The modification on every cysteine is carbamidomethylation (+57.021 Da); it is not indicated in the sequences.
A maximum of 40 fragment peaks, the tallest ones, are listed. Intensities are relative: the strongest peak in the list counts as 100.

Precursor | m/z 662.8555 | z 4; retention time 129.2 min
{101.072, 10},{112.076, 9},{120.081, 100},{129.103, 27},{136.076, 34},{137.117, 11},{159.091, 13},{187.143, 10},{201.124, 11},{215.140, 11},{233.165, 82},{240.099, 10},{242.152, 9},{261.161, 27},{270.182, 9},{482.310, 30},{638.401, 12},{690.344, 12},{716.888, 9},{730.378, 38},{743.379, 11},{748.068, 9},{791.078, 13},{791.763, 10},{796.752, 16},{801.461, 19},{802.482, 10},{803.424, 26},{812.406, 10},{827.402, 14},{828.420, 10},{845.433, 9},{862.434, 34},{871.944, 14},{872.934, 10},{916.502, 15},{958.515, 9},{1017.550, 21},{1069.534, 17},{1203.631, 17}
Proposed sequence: FLEQQN(+0.98)KVLDTKWTLLQEQGTK
Probability: 35%
Alternative assignments: FLEQ(+0.98)QNKVLDTKWTLLQEQGTK - 25%; FLEQQ(+0.98)NKVLDTKWTLLQEQGTK - 25%
Localization is not certain.
Measured neutral mass: 2647.393 Da
Interpreted peaks for the first candidate:
  101.07 imm. Q
  120.08 imm. F
  129.10 y_1-H2O
  159.09 imm. W
  187.14 internal-TL-CO
  215.14 internal-TL
  233.17 a_2
  261.16 b_2
  690.34 y_6
  716.89 y_12^2
  796.75 y_20^3
  803.42 y_7
  916.50 y_8
  1017.55 y_9
  1203.63 y_10

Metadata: This one is from Homo sapiens. Experimental condition: material: prostate tissue, FFPE radical prostatectomy; extract: whole cell protein extract, FASP digest; method: super-SILAC spike-in, SAX fractionation, Q Exactive. Protein cleavage by trypsin. Fragmentation was carried out by HCD.